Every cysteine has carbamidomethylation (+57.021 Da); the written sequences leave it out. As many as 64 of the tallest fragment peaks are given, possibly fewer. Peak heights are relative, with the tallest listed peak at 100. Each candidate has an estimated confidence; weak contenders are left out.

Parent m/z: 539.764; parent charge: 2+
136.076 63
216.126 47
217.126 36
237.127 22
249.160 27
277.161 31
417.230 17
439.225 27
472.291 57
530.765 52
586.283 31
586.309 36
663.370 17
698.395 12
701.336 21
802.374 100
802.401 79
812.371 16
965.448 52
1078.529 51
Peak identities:
| m/z | ion |
|---|---|
| 439.23 | y3 |
| 586.31 | y4 |
| 701.34 | y5 |
| 802.37 | y6 |
| 965.45 | y7 |
| 277.16 | b2 |
| 249.16 | a2 |
| 530.77 | p-H2O++ |
| 1078.53 | p |
| 136.08 | imm(Y) |
Call: IYTDFTYR [confident, 99%]
PTMs: none; Elemental formula: C51H71N11O15; Theoretical neutral mass: 1077.5131 Da

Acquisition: Experimental condition: organism: Mycobacterium bovis BCG; medium: Sauton medium; extract: SDS-PAGE gel band, in-gel trypsin digest. Protease used: trypsin. These spectra were measured on TripleTOF 5600.